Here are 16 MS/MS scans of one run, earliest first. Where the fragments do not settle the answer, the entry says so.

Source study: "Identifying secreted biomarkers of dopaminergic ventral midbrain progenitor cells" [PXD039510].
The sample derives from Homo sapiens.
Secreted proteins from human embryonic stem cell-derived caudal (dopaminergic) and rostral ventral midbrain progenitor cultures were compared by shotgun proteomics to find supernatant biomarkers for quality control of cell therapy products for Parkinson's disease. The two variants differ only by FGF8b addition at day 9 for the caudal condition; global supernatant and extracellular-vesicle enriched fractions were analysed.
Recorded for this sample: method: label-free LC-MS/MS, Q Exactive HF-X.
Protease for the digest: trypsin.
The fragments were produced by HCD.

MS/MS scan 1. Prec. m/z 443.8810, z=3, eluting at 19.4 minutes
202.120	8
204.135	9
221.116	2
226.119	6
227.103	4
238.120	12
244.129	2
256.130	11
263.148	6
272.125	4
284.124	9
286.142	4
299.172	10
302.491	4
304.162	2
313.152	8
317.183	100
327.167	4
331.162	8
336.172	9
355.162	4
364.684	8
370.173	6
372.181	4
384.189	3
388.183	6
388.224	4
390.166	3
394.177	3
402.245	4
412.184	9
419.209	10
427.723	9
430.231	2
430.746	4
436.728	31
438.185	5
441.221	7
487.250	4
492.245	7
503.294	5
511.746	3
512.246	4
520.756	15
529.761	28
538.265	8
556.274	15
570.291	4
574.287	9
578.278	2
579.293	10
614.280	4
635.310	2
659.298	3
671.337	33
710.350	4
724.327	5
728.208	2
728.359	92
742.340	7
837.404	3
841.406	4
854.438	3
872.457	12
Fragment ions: none
Best candidate: no confident match
Precursor neutral mass: 1328.621 Da

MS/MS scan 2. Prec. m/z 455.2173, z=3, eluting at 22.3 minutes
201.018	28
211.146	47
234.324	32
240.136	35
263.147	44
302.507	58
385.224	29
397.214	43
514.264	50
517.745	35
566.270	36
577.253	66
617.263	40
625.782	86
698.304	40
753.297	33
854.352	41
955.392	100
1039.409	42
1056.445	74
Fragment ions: 211.146 b2, 514.264 y4-NH3, 577.253 y9²⁺, 617.263 y10-NH3²⁺, 625.782 y10²⁺, 753.297 y5, 854.352 y6, 955.392 y7, 1039.409 y8-NH3, 1056.445 y8
Best candidate: LPPTTTC[+119.0041]QQQK (90%)
Monoisotopic mass: 1362.6272 Da
Species: Homo sapiens
Precursor neutral mass: 1362.630 Da

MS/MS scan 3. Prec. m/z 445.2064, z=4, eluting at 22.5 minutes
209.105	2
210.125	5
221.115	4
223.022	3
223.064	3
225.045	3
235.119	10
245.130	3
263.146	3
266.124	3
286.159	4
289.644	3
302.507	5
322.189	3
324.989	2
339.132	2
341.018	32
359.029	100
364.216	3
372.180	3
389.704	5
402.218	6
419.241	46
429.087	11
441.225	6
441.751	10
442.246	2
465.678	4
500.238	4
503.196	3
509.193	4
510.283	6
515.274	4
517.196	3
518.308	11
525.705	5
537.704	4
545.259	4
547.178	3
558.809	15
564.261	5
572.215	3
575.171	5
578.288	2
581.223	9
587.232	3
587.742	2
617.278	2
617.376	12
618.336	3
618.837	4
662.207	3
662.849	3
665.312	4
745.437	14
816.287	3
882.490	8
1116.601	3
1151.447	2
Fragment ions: 210.125 y3²⁺, 322.189 y2, 372.180 int HPH, 402.218 y3-NH3, 419.241 y3, 441.751 y7²⁺, 442.246 y11³⁺, 500.238 int PHHQ, 510.283 y8²⁺, 517.196 b9²⁺, 518.308 y4, 545.259 y13³⁺, 558.809 y9²⁺, 564.261 y14³⁺, 572.215 b10-H2O²⁺, 581.223 b10²⁺, 617.376 y5, 662.207 b6, 662.849 y11²⁺, 745.437 y6, 882.490 y7, 1116.601 y9
Best candidate: SGSC[+119.0041]AHPHHQVVPFR (85%)
Monoisotopic mass: 1776.7937 Da
Species: Homo sapiens
Precursor neutral mass: 1776.796 Da

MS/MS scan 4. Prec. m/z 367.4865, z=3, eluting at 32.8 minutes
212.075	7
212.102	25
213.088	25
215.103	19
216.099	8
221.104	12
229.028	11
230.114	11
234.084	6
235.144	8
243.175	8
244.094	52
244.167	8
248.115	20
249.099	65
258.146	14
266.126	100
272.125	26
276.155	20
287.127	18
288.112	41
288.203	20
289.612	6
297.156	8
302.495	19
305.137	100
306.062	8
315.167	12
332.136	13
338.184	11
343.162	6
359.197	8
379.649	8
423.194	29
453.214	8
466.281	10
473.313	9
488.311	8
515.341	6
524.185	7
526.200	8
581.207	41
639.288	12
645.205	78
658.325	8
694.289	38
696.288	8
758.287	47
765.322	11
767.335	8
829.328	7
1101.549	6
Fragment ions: 212.102 y3²⁺, 215.103 b2, 244.094 int DGA, 258.146 y2-H2O, 272.125 b3, 276.155 y2, 315.167 a4, 343.162 b4, 379.649 y5²⁺, 423.194 y3, 581.207 y4-CH4SO, 645.205 y4, 694.289 y5-CH4SO, 758.287 y5, 829.328 y6
Best candidate: VDGALC[+119.0041]M[+15.9949]EK (90%)
Monoisotopic mass: 1099.4348 Da
Species: Homo sapiens
Precursor neutral mass: 1099.438 Da

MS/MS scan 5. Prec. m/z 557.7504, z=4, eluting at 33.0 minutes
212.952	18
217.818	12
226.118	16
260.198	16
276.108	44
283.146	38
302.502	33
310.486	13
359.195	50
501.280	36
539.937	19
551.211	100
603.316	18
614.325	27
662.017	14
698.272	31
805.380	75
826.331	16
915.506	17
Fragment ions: 276.108 y4²⁺, 551.211 y4, 614.325 b5, 698.272 y5, 826.331 y6
Best candidate: RSEQLKEESEGEQFPGC[+119.0041]R (35%)
Precursor neutral mass: 2226.972 Da

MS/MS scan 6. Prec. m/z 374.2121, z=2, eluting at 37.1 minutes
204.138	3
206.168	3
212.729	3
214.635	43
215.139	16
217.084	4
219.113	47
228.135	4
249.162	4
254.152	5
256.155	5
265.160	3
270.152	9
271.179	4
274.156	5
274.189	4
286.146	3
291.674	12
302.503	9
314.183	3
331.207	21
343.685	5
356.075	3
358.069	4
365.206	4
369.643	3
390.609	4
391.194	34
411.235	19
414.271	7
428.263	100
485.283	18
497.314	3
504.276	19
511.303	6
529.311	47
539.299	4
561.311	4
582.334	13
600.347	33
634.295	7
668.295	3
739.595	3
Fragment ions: 214.635 y4²⁺, 219.113 b2, 254.152 int PGV, 256.155 y5-H2O²⁺, 265.160 y5²⁺, 274.189 y2, 291.674 y6-H2O²⁺, 314.183 y3-NH3, 331.207 y3, 365.206 prec-H2O²⁺, 411.235 y4-NH3, 428.263 y4, 511.303 y5-H2O, 529.311 y5, 582.334 y6-H2O, 600.347 y6
Best candidate: FATPGVR (99%)
Monoisotopic mass: 746.4075 Da
Species: Homo sapiens
Precursor neutral mass: 746.410 Da

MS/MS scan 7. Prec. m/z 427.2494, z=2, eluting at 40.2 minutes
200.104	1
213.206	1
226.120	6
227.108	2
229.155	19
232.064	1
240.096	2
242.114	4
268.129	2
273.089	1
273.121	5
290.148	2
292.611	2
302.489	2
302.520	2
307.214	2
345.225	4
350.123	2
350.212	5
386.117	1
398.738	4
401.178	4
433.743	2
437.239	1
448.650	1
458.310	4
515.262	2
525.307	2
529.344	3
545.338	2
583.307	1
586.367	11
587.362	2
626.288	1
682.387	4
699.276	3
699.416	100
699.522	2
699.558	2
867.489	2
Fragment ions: 242.114 int P[+15.9949]GA, 268.129 b3, 345.225 y3, 350.212 y7²⁺, 398.738 y8²⁺, 458.310 y4, 525.307 int P[+15.9949]GALGL, 529.344 y5, 586.367 y6, 682.387 y7-NH3, 699.416 y7
Best candidate: GPP[+15.9949]GALGLR (90%)
Monoisotopic mass: 852.4818 Da
Species: Homo sapiens
Precursor neutral mass: 852.484 Da

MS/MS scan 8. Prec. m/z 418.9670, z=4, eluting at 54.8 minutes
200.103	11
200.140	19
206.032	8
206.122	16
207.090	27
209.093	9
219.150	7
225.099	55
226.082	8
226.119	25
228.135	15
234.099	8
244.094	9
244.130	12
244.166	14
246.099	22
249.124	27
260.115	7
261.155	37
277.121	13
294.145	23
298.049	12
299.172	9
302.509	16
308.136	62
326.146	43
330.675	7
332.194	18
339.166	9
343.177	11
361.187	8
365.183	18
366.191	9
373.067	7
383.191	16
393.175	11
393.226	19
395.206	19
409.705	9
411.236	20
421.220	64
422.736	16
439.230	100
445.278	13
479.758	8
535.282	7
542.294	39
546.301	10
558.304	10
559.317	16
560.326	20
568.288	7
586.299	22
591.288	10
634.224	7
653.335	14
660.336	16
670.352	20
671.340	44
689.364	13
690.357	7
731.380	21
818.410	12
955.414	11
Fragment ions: 200.140 int NL-CO, 207.090 b2-H2O, 225.099 b2, 226.082 int EN-H2O, 228.135 int NL, 244.094 int EN, 249.124 int FE-CO, 277.121 int FE, 299.172 int NLA, 308.136 b3-H2O, 326.146 b3, 330.675 y5²⁺, 343.177 y3-H2O, 361.187 y3, 366.191 y6²⁺, 411.236 a4, 421.220 b4-H2O, 422.736 y7²⁺, 439.230 b4, 479.758 y8²⁺, 546.301 y4, 558.304 a5, 568.288 b5-H2O, 586.299 b5, 660.336 y5, 731.380 y6
Best candidate: HSTIFENLANK[+57.0215]ADR (75%)
Precursor neutral mass: 1671.839 Da

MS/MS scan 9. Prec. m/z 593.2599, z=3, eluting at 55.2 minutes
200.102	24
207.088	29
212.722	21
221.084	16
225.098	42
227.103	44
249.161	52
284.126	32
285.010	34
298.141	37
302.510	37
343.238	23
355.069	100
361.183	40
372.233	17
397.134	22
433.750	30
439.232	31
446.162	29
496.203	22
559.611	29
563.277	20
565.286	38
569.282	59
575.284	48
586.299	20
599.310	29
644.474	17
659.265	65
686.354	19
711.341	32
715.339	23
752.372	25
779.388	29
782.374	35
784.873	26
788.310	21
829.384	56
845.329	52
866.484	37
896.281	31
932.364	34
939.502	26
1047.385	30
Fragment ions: 249.161 a2, 284.126 int PAD, 397.134 y2, 496.203 y3, 563.277 b5, 659.265 y4, 788.310 y5, 829.384 b8-NH3, 845.329 y6, 932.364 y7, 1047.385 y8
Best candidate: LYQASPADSGEYVC[+119.0041]R (90%)
Monoisotopic mass: 1776.7447 Da
Species: Homo sapiens
Precursor neutral mass: 1776.758 Da

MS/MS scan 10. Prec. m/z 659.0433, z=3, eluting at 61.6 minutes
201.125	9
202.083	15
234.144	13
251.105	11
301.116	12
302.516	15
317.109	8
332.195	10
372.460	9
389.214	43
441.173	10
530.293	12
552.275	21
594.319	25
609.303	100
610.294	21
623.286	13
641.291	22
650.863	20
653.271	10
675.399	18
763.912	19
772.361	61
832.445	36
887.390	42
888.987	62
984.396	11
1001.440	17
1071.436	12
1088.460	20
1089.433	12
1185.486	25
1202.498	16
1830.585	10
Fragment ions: 234.144 y2, 530.293 b9²⁺, 594.319 b10²⁺, 650.863 b11²⁺, 675.399 y6, 763.912 y13²⁺, 832.445 y14²⁺, 888.987 y15²⁺
Best candidate: VVLHRPNQDQILTNLSK (90%)
Monoisotopic mass: 1974.1011 Da
Species: Homo sapiens
Precursor neutral mass: 1974.108 Da
Cleavage: one end was not made by the enzyme

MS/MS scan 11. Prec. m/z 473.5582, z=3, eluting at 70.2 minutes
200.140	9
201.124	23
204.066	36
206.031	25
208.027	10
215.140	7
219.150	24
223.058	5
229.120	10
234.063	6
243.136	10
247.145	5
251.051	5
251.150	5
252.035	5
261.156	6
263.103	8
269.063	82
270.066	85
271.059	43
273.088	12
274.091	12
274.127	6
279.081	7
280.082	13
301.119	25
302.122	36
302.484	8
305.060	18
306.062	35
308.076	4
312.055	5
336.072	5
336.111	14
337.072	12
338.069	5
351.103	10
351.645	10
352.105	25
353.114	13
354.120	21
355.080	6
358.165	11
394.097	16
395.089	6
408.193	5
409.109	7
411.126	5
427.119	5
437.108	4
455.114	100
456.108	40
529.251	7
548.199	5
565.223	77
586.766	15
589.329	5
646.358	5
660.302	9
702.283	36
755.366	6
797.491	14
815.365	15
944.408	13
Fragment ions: 219.150 a2, 247.145 b2, 351.645 y5²⁺, 529.251 y8²⁺, 548.199 y4-NH3, 565.223 y4, 586.766 y9²⁺, 660.302 y10²⁺, 702.283 y5, 815.365 y6, 944.408 y7
Best candidate: VFDLELHPAC[+119.0041]R (85%)
Monoisotopic mass: 1417.6482 Da
Species: Homo sapiens
Precursor neutral mass: 1417.653 Da

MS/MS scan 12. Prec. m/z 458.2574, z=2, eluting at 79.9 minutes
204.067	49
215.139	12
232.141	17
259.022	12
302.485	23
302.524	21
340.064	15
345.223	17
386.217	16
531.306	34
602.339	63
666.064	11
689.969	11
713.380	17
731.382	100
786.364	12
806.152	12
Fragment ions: 232.141 y2, 345.223 y3, 531.306 y4, 602.339 y5, 713.380 y6-H2O, 731.382 y6
Best candidate: ALEAWLGR (99%)
Monoisotopic mass: 914.4974 Da
Species: Homo sapiens
Precursor neutral mass: 914.500 Da
Cleavage: one end was not made by the enzyme

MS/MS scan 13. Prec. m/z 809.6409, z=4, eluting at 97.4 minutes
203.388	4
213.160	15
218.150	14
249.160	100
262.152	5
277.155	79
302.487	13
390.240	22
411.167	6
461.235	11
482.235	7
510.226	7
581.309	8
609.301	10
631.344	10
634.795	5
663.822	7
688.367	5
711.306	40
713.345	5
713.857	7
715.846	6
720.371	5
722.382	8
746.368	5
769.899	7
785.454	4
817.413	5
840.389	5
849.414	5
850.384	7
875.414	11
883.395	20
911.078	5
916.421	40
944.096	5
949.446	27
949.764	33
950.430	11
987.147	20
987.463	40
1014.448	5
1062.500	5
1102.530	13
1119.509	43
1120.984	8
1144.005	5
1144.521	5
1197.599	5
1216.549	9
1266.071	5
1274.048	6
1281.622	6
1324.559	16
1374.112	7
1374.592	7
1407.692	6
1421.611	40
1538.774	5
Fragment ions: 213.160 int IV, 218.150 y2, 249.160 a2, 277.155 b2, 390.240 b3, 461.235 y4, 631.344 y6, 688.367 int PLEGYK, 711.306 y13²⁺, 746.368 y7, 875.414 y8, 883.395 y24³⁺, 916.421 y25³⁺, 949.446 y26³⁺, 987.147 y27³⁺, 1014.448 y18²⁺, 1102.530 y11, 1119.509 y20²⁺, 1216.549 y22²⁺, 1274.048 y23²⁺, 1324.559 y12, 1374.112 y25²⁺, 1421.611 y13
Best candidate: YLIVVTDGHPLEGYKEPC[+119.0041]GGLEDAVNEAK (90%)
Monoisotopic mass: 3234.5213 Da
Species: Homo sapiens
Precursor neutral mass: 3234.534 Da

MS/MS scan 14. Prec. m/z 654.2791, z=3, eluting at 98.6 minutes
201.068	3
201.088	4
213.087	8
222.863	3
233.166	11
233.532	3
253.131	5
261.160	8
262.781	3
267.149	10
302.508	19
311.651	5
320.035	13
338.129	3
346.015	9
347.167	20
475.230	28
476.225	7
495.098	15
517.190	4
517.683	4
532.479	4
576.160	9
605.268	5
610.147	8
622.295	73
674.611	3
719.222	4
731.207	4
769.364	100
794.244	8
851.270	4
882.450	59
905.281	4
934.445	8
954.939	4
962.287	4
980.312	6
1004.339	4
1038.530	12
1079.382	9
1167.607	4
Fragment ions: 201.088 int AE, 233.166 int LF-CO, 261.160 int LF, 311.651 y5²⁺, 347.167 y3, 475.230 y4, 605.268 y5-NH3, 622.295 y5, 769.364 y6, 794.244 b5, 882.450 y7, 905.281 b6-H2O, 962.287 b7-H2O, 980.312 b7, 1038.530 y9, 1079.382 b8
Best candidate: GEC[+305.0682]QAEGVLFFQGDR (85%)
Monoisotopic mass: 1959.8091 Da
Species: Homo sapiens
Precursor neutral mass: 1959.815 Da

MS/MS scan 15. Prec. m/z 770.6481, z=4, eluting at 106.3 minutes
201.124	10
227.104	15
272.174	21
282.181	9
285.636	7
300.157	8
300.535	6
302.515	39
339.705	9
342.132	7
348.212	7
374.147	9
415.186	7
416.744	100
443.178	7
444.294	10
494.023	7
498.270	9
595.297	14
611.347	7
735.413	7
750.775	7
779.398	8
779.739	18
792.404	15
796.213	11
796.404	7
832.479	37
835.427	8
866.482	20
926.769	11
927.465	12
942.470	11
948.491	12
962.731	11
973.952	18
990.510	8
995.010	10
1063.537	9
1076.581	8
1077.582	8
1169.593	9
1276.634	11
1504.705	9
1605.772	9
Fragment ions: 201.124 b2, 282.181 b3-H2O, 300.157 int VEA, 339.705 y6²⁺, 342.132 int PED, 416.744 y8²⁺, 443.178 int PEDT, 444.294 y4, 735.413 y7, 779.398 y23³⁺, 779.739 y23³⁺ 13C, 832.479 y8, 1276.634 y25²⁺
Best candidate: VTVPEDTPVGAELLHVEASDADPGPHGLVR with an M+2 precursor (60%)
Precursor neutral mass: 3078.563 Da (M+2 peak)

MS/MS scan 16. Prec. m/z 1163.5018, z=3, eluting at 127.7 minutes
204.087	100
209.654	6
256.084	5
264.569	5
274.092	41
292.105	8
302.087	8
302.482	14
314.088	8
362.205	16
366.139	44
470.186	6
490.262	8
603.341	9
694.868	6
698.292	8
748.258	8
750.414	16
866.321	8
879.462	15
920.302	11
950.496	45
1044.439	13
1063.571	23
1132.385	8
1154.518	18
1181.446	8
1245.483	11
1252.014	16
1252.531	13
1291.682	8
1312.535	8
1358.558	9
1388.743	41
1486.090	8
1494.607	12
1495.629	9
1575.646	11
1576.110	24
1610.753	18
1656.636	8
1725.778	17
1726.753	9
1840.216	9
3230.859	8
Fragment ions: 362.205 y3, 470.186 int PEEN, 490.262 y4, 603.341 y5, 694.868 y12²⁺, 750.414 y6, 866.321 b8, 879.462 y7, 950.496 y8, 1063.571 y9, 1154.518 y19²⁺, 1181.446 b10, 1291.682 y11, 1388.743 y12, 1610.753 y13, 1725.778 y14
Best candidate: GFSDEDNTWEPEENLDC[+119.0041]PDLIAEFLQSQK (40%)
Precursor neutral mass: 3487.484 Da